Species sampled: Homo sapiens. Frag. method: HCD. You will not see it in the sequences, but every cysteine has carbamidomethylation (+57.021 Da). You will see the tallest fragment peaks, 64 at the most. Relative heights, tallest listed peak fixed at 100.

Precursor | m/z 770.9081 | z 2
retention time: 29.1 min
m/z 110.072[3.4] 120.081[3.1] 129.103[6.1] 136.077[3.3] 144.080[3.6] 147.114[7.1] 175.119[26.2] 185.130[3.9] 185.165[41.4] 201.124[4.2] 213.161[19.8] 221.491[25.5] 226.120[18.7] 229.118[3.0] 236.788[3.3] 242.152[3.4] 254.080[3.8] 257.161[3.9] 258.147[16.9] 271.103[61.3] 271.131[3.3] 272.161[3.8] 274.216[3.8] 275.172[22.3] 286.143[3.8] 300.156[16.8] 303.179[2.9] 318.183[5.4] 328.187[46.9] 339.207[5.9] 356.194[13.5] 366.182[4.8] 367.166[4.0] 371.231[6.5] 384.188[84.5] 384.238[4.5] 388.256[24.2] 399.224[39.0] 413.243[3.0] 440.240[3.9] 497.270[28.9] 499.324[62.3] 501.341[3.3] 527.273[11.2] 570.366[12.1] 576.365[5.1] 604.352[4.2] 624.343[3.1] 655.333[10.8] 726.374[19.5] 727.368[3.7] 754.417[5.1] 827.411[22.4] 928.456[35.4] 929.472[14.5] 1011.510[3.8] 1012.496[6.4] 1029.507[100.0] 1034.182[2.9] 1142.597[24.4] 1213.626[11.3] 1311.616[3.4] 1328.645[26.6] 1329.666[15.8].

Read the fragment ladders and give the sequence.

The 2+ precursor ion, m/z 770.9081, has neutral mass 1539.802 Da.

Series: y; read from: C-terminus; start: water plus a proton (19.018):
y1 175.119: +156.101 = R
y2 303.179: +128.060 = Q
y3 440.240: +137.061 = H
y4 527.273: +87.033 = S
y5 655.333: +128.060 = Q
y6 726.374: +71.041 = A
y7 827.411: +101.037 = T
y8 928.456: +101.045 = T
y9 1029.507: +101.051 = T
y10 1142.597: +113.090 = L/I
y11 1213.626: +71.029 = A
y12 1328.645: +115.019 = D
From the end of the y ladder to the whole peptide (MH+): 212.16 = a gap, perhaps L/I + V

Reading from the N-terminal end, the b series starts at a proton (1.007):
b2 213.161: +212.154 = a gap, perhaps L/I + V
b3 328.187: +115.026 = D
b4 399.224: +71.037 = A

Putting the steps together: <212.154>DALTTTAQSHQR. This is not a full sequence. I and L are not distinguished.

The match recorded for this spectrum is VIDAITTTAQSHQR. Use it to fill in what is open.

Gap 212.154 -> VI (212.152)
Whole peptide: calculated 1539.801 Da, measured 1539.802.

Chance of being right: 99%
Assigned peaks:
- y1, 175.119
- y2, 303.179
- y3, 440.240
- y4, 527.273
- y5, 655.333
- y6, 726.374
- y7, 827.411
- y8, 928.456
- y9, 1029.507
- y10, 1142.597
- y11, 1213.626
- y12, 1328.645
- b2, 213.161
- b3, 328.187
- b4, 399.224
- y9-H2O, 1011.510
- y9-NH3, 1012.496
- y12-NH3, 1311.616
- a2, 185.165
- a4, 371.231
- internal AI, 185.130
- internal ID-CO, 201.124
- internal ID, 229.118
- internal IDA, 300.156
- internal IDAI, 413.243
- imm(H), 110.072